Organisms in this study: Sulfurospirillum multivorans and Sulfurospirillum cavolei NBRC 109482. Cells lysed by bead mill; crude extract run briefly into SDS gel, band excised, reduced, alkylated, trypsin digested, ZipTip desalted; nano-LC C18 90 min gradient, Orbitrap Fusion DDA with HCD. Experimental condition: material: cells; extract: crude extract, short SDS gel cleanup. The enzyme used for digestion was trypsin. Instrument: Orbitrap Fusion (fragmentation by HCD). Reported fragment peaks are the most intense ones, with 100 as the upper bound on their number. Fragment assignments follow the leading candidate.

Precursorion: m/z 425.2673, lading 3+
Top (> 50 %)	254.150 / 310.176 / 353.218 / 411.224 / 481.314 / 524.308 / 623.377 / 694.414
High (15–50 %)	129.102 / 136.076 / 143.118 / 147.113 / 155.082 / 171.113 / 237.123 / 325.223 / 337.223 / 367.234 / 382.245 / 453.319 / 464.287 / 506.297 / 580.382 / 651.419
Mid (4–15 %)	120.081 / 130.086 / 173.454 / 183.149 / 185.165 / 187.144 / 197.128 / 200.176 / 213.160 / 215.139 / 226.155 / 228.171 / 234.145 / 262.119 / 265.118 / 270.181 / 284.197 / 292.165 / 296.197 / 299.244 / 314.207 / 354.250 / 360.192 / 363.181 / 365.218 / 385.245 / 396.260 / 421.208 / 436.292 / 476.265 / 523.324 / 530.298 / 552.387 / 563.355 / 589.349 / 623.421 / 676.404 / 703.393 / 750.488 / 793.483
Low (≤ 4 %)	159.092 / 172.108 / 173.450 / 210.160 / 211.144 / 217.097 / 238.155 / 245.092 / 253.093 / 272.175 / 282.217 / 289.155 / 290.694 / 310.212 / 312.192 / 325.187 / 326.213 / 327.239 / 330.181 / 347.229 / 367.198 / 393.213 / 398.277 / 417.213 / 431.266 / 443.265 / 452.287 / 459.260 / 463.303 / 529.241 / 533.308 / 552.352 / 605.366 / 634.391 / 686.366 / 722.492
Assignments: 147.11 (y1) | 310.18 (y2) | 411.22 (y3) | 524.31 (y4) | 623.38 (y5) | 312.19 (y5++) | 694.41 (y6) | 793.48 (y7) | 228.17 (b2) | 325.22 (b3) | 382.25 (b4) | 481.31 (b5) | 580.38 (b6) | 290.69 (b6++) | 651.42 (b7) | 326.21 (b7++) | 750.49 (b8) | 129.10 (y1-H2O) | 130.09 (y1-NH3) | 292.17 (y2-H2O) | 393.21 (y3-H2O) | 506.30 (y4-H2O) | 605.37 (y5-H2O) | 676.40 (y6-H2O) | 210.16 (b2-H2O) | 211.14 (b2-NH3) | 365.22 (b4-NH3) | 463.30 (b5-H2O) | 464.29 (b5-NH3) | 563.36 (b6-NH3) | 634.39 (b7-NH3) | 367.23 (b8-NH3++) | 200.18 (a2) | 354.25 (a4) | 453.32 (a5) | 552.39 (a6) | 623.42 (a7) | 722.49 (a8) | 143.12 (int. VA-CO) | 155.08 (int. PG) | 171.11 (int. VA) | 185.17 (int. VL-CO) | 187.14 (int. LT-CO) | 197.13 (int. VP) | 213.16 (int. VL) | 215.14 (int. LT) | 237.12 (int. TY-CO) | 254.15 (int. VPG) | 265.12 (int. TY) | 270.18 (int. VVA) | 284.20 (int. AVL) | 296.20 (int. VLT-H2O) | 314.21 (int. VLT) | 353.22 (int. VPGV) | 385.25 (int. AVLT) | 523.32 (int. PGVVAV) | 136.08 (imm(Y))
Putative peptide: KVPGVVAVLTYK
Estimated confidence: confident, 99%
Other possibilities: none
Formula: C61H104N14O15 | Matched intensity: 85% | Stretches of unproven order: K1-V2